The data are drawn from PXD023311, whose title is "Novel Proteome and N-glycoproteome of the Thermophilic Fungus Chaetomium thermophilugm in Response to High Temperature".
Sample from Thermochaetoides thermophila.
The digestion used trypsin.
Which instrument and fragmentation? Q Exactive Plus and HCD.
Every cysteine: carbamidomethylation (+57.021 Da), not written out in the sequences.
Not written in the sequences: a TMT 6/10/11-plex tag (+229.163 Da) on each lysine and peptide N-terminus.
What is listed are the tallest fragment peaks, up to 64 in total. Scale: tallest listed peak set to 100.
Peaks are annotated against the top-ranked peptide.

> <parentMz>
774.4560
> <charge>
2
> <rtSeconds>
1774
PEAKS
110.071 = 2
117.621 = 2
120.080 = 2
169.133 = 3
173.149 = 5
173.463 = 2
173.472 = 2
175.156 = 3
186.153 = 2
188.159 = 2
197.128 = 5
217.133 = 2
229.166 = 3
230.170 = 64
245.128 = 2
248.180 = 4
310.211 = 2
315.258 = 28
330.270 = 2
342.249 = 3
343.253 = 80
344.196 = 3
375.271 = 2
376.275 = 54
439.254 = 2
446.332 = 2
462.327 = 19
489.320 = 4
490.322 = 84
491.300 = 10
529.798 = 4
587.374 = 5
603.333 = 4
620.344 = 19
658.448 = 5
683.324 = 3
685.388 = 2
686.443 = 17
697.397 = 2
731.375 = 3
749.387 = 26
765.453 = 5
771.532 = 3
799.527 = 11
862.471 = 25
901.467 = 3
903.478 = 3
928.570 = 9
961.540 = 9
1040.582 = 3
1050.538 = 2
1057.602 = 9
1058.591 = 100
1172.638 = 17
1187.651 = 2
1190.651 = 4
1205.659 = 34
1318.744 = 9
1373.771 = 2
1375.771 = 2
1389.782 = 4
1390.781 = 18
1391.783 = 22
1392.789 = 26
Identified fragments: [(120.08, "immonium F"), (169.13, "int. PV-CO"), (197.13, "int. PV"), (217.13, "int. FP-CO"), (230.17, "cleaved tag"), (245.13, "int. FP"), (310.21, "int. PVI"), (315.26, "a1"), (343.25, "b1"), (344.20, "int. FPV"), (376.28, "y1"), (439.25, "int. PVIE"), (462.33, "a2"), (490.32, "b2"), (491.30, "y2"), (529.80, "y7++"), (587.37, "b3"), (603.33, "y8++"), (620.34, "y3"), (658.45, "a4"), (683.32, "int. PVIEED"), (686.44, "b4"), (731.38, "y4-H2O"), (749.39, "y4"), (765.45, "precursor-H2O++"), (771.53, "a5"), (799.53, "b5"), (862.47, "y5"), (928.57, "b6"), (961.54, "y6"), (1040.58, "y7-H2O"), (1057.60, "b7"), (1058.59, "y7"), (1172.64, "b8"), (1187.65, "y8-H2O"), (1205.66, "y8")]
Peptide matches:
1. LFPVIEEDK | 99%
PTMs: only the fixed ones | Chemical formula: C67[13C]8H120N12[15N]2O20 | Cleavages seen: 8 of 8 | Protein: trimethyllysine dioxygenase (CTHT_0067480, G0SGT3) | Protein positions: 364-372 | Protein's organism: Chaetomium thermophilum | Measured neutral mass: 1546.897 Da | Residues whose order the peaks leave open: none